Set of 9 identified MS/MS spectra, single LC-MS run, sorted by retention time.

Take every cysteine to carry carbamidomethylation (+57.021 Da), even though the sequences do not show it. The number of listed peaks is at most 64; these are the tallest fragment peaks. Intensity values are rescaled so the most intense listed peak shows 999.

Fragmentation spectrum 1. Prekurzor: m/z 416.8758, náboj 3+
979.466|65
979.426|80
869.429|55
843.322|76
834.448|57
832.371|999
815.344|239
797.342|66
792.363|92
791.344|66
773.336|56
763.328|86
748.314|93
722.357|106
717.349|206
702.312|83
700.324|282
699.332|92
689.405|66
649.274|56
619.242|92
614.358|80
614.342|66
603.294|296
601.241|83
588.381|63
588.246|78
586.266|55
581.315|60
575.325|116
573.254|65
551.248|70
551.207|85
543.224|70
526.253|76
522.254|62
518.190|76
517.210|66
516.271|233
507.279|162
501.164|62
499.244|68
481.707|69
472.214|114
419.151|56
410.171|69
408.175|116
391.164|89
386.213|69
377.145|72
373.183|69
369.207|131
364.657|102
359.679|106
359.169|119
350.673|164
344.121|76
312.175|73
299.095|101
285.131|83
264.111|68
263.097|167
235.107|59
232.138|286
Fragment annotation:
mz,ion
232.138,y2
516.271,y4
603.294,y5
717.349,y6
359.169,y6^2
832.371,y7
979.426,y8
499.244,y4-NH3
586.266,y5-NH3
699.332,y6-H2O
700.324,y6-NH3
815.344,y7-NH3
408.175,y7-NH3^2
481.707,y8-NH3^2
235.107,internal-SF
285.131,internal-FH
Plausible peptides:
1. VVAFDNSFHGR - 0.99

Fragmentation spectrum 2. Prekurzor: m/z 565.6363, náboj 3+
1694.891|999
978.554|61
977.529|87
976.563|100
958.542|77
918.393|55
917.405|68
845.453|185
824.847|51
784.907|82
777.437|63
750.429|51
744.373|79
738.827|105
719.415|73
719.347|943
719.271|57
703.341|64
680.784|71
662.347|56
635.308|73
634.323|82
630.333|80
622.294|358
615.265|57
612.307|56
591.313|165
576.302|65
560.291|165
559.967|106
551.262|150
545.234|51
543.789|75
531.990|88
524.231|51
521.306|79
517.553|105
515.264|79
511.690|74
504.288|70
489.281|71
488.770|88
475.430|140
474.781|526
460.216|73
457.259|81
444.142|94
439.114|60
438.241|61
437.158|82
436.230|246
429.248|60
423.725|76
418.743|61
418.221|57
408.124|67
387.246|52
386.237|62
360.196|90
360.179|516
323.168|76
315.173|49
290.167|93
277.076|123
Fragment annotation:
mz,ion
436.230,y4
551.262,y5
622.294,y6
719.347,y7
360.179,y7^2
634.323,y12^2
591.313,b5
719.415,b6
976.563,b9
488.770,b9^2
630.333,b12^2
418.221,y4-H2O
543.789,y11-H2O^2
845.453,b8-H2O
423.725,b8-NH3^2
958.542,b9-H2O
559.967,precursor-NH3^3
1694.891,precursor
386.237,internal-KGSI
545.234,internal-PADFGG
Plausible peptides:
1. KADIYKGSIPADFGGR - 0.90

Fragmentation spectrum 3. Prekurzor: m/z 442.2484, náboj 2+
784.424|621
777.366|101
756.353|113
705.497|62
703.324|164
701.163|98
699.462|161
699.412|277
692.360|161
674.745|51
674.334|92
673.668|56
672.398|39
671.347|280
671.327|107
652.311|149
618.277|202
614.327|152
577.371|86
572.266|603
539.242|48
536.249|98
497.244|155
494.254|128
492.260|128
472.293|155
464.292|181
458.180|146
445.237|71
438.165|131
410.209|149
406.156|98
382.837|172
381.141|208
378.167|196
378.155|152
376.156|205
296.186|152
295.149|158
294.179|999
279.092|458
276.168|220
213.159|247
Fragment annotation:
mz,ion
294.179,y2
572.266,y4
671.347,y5
784.424,y6
213.159,b2
276.168,y2-H2O
378.167,internal-VYD
Plausible peptides:
1. VIVYDFK - 0.98

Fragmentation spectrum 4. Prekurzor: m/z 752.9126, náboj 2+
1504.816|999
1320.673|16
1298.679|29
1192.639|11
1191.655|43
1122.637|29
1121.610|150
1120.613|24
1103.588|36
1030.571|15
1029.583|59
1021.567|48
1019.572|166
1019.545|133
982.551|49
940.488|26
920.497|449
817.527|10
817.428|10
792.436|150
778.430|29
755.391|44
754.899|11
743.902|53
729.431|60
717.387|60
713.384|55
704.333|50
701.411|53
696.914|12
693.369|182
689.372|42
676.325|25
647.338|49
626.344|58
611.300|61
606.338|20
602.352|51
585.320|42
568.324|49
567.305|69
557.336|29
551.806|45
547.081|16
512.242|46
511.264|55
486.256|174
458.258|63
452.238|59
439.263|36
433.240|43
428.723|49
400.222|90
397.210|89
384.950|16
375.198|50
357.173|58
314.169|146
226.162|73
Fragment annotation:
mz,ion
693.369,y5
792.436,y6
920.497,y7
1019.572,y8
1120.613,y9
1191.655,y10
1320.673,y11
717.387,y12^2
314.169,b3
486.256,b5
585.320,b6
713.384,b7
452.238,y7-NH3^2
1103.588,y9-NH3
551.806,y9-H2O^2
567.305,b6-H2O
458.258,a5
743.902,precursor-H2O^2
1504.816,precursor
400.222,internal-ATVQ
Plausible peptides:
1. ALEATVQVFENRK - 0.99

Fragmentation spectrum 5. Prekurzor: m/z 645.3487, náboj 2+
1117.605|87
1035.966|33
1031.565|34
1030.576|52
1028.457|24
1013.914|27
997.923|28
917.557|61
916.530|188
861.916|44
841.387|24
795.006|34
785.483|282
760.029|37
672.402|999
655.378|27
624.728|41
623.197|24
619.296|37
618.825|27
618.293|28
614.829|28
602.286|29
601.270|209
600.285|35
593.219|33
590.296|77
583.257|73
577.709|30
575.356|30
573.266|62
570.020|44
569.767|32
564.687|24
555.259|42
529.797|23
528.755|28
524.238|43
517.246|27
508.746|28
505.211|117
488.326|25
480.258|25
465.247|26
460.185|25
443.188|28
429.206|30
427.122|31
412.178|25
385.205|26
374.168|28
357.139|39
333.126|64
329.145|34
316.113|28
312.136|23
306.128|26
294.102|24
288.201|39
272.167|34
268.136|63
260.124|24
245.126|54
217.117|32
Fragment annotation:
mz,ion
288.201,y2
488.326,y4
575.356,y5
672.402,y6
785.483,y7
916.530,y8
1030.576,y9
1117.605,y10
260.124,b3
374.168,b4
505.211,b5
618.293,b6
655.378,y6-NH3
357.139,b4-NH3
600.285,b6-H2O
601.270,b6-NH3
590.296,a6
333.126,internal-SNM
Plausible peptides:
1. TASNMLPSTVIR - 0.99

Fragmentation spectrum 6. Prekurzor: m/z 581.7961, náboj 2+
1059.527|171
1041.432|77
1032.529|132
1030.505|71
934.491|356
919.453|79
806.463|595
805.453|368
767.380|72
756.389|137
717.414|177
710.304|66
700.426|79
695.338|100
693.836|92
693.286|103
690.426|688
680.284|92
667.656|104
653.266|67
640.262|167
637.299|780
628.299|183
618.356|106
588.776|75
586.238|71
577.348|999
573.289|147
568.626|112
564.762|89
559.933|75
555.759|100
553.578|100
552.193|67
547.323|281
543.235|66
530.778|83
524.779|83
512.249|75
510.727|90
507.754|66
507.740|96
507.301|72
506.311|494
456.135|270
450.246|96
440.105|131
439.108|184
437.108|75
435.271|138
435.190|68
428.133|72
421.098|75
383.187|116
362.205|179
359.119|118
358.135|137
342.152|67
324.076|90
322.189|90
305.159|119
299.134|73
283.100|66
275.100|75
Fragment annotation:
mz,ion
322.189,y2
435.271,y3
506.311,y4
577.348,y5
690.426,y6
805.453,y7
934.491,y8
524.779,y9^2
358.135,b3
586.238,b5
305.159,y2-NH3
456.135,b4-NH3
640.262,b6-NH3
710.304,b7-H2O
573.289,precursor-NH3^2
359.119,internal-NED
Plausible peptides:
1. NNEDLAALFR - 0.99

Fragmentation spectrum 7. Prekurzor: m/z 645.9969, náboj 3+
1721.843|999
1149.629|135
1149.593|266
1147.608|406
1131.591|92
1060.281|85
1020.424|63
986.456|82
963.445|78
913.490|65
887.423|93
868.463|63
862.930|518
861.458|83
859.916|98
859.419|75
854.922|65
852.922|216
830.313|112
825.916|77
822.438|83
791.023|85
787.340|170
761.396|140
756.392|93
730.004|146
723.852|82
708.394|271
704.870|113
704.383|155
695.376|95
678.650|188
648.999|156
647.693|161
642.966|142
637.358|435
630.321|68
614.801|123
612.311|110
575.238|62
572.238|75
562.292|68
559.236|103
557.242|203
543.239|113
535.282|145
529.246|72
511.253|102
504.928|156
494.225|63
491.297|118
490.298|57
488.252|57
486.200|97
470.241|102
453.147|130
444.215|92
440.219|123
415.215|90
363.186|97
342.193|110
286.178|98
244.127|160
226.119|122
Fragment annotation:
mz,ion
637.358,y5
708.394,y6
822.438,y7
1147.608,y10
761.396,y13^2
825.916,y14^2
1721.843,y15
286.178,b3
415.215,b4
614.801,b11^2
723.852,b13^2
852.922,y15-NH3^2
440.219,internal-PDLN
511.253,internal-PDLNA
Plausible peptides:
1. TIAEDKMPDLNAFTIEK - 0.99

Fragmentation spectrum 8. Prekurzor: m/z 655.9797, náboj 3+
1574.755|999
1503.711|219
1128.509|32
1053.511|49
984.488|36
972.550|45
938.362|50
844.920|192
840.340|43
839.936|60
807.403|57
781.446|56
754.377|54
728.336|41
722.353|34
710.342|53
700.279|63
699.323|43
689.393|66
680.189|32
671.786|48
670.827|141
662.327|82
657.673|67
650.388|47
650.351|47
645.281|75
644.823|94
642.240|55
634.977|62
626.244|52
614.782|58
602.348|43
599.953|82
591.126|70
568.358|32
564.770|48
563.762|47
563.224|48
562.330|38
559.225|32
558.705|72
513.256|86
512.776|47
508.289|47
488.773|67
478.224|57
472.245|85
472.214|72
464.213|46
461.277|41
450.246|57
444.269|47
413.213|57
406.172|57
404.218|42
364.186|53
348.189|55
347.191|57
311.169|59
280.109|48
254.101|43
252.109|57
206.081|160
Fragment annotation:
mz,ion
347.191,y3
807.403,y7
563.762,y10^2
670.827,y12^2
1503.711,y13
1574.755,y14
364.186,a3
348.189,internal-YLA
461.277,internal-LAYI
Plausible peptides:
1. DYLAYITGFDKSNMAEK - 0.90

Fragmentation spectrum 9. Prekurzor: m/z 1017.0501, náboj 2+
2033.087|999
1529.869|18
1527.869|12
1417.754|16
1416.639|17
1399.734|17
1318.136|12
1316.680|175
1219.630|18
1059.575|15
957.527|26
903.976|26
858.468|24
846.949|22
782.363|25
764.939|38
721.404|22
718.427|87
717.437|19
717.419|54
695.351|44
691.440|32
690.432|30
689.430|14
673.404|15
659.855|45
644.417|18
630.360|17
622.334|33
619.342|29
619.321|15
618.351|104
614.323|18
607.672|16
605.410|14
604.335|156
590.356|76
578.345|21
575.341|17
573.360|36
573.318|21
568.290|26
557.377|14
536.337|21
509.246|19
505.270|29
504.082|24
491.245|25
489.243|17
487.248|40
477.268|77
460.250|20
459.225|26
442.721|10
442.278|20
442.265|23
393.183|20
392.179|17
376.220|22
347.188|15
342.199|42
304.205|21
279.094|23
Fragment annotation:
mz,ion
509.246,y4
622.334,y5
721.404,y6
858.468,y7
957.527,y8
1219.630,y10
1316.680,y11
903.976,y15^2
342.199,b3
505.270,b4
618.351,b5
717.419,b6
487.248,b4-H2O
590.356,a5
689.430,a6
2033.087,precursor
459.225,internal-VPDF
695.351,internal-PDFVHV
Plausible peptides:
1. LLDYIVPDFVHVLYNGR - 0.99

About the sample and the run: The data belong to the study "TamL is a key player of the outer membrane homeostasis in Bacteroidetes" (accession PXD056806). The sample under study is from Flavobacterium johnsoniae. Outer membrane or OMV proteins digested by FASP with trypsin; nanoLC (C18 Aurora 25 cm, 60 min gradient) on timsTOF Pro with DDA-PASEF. Digestion protease: trypsin. For these measurements the instrument was timsTOF Pro.